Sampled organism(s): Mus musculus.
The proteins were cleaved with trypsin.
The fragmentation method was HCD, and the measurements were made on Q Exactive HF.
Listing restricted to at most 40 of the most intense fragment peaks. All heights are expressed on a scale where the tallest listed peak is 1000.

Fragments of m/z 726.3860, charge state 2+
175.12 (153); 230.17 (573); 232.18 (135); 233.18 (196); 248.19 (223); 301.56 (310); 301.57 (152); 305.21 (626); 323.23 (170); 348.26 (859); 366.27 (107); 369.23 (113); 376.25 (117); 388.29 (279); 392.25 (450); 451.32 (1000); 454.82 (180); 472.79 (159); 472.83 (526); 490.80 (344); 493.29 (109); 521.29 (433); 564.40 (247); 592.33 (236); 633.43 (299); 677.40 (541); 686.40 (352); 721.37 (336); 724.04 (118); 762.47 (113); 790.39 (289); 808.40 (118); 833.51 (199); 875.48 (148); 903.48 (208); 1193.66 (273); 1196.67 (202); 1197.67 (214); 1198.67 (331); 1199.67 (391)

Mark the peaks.
m/z 451.32: y1 +K[TMTpro]
m/z 564.40: y2 +L
m/z 392.25: b1 +[TMTpro]-S
m/z 521.29: b2 +E
m/z 592.33: b3 +A
m/z 721.37: b4 +E
m/z 633.43: y3-98
m/z 762.47: y4-98
m/z 833.51: y5-98
m/z 790.39: b5-98
m/z 903.48: b6-98
m/z 493.29: a2
m/z 677.40: parent-98^2
m/z 305.21: whole tag

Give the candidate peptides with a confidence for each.
* [TMTpro]-SEAES[Phospho]LK[TMTpro]	confident, 99%

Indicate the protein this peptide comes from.
Guanine nucleotide-binding protein subunit beta-5 (Gnb5, P62881), residues 59 to 65.